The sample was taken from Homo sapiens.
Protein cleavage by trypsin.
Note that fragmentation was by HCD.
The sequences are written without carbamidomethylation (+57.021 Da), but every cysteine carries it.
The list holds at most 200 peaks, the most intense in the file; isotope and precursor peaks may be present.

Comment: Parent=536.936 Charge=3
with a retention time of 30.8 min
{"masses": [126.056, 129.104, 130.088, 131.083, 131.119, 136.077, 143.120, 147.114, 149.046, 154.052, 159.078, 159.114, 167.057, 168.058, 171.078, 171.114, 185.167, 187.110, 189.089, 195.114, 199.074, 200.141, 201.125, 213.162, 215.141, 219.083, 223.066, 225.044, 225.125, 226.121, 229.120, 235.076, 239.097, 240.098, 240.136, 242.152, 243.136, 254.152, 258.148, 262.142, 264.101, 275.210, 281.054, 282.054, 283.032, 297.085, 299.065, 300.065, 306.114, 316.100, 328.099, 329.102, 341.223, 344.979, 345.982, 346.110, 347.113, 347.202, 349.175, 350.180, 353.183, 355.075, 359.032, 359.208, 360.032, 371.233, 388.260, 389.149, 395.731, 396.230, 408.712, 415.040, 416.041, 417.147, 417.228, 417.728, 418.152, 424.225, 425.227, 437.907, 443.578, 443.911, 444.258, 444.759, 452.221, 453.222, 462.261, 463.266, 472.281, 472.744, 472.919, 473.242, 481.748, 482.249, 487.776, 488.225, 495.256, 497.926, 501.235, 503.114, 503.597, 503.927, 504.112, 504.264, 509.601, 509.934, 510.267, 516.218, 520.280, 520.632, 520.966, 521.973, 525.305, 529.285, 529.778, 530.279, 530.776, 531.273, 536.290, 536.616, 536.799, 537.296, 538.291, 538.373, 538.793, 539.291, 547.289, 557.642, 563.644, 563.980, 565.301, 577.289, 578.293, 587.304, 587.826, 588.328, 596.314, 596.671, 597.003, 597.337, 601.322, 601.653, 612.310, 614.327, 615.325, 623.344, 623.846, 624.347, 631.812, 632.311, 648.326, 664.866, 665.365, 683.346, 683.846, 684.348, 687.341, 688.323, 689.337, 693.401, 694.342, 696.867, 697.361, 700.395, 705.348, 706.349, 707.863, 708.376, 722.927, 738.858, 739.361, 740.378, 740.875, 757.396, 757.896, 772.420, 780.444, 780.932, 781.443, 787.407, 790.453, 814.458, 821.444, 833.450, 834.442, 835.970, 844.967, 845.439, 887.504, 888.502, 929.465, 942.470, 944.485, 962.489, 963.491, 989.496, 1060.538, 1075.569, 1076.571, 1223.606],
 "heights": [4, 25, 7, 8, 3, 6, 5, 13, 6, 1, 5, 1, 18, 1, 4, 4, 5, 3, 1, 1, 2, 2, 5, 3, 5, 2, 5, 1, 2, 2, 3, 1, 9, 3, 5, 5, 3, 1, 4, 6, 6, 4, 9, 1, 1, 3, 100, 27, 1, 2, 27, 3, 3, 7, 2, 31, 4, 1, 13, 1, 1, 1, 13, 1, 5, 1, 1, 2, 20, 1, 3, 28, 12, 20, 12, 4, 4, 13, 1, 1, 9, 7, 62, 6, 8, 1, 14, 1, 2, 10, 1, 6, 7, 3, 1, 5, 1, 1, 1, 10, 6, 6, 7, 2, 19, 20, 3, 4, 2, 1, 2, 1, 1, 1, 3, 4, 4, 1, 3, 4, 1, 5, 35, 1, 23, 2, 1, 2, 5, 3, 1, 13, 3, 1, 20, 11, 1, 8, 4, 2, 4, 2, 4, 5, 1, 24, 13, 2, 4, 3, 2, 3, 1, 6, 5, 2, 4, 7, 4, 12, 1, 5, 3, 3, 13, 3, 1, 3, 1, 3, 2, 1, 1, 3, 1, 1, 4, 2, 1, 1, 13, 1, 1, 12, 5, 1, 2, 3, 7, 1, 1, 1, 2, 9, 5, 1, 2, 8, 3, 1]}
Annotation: 147.11 = y1, 262.14 = y2, 349.18 = y3, 462.26 = y4, 577.29 = y5, 705.35 = y6, 833.45 = y7, 417.23 = y7²⁺, 962.49 = y8, 481.75 = y8²⁺, 1075.57 = y9, 587.83 = y10²⁺, 623.34 = y11²⁺, 696.87 = y12²⁺, 740.38 = y13²⁺, 129.10 = y1-H2O, 130.09 = y1-NH3, 687.34 = y6-H2O, 688.32 = y6-NH3, 408.71 = y7-NH3²⁺, 944.49 = y8-H2O, 472.74 = y8-H2O²⁺, 529.29 = y9-H2O²⁺, 529.78 = y9-NH3²⁺, 664.87 = y12-CH4SO²⁺, 708.38 = y13-CH4SO²⁺, 199.07 = b2-H2O, 346.11 = b3-H2O, 417.15 = b4-H2O, 516.22 = b5-H2O, 189.09 = a2, 306.11 = internal-SM(ox)A, 371.23 = internal-LEK, 501.24 = internal-EKQD, 347.11 = b3-H2O iso1, 350.18 = y3 iso1, 417.73 = y7²⁺ iso1, 418.15 = b4-H2O iso1, 463.27 = y4 iso1, 473.24 = y8-H2O²⁺ iso1, 482.25 = y8²⁺ iso1, 530.28 = y9-NH3²⁺ iso1, 578.29 = y5 iso1, 588.33 = y10²⁺ iso1, 623.85 = y11²⁺ iso1, 624.35 = y11²⁺ iso2, 665.37 = y12-CH4SO²⁺ iso1, 706.35 = y6 iso1, 740.88 = y13²⁺ iso1, 963.49 = y8 iso1, 1076.57 = y9 iso1
Call: ESM(ox)AVLEKQDISDK 99%
Monoisotopic mass: 1607.7713 Da; Explained intensity: 31%; Protein match: Calcium-binding protein 39 (CAB39, Q9Y376); Protein's organism: Homo sapiens; Order not fixed by the main ion series: none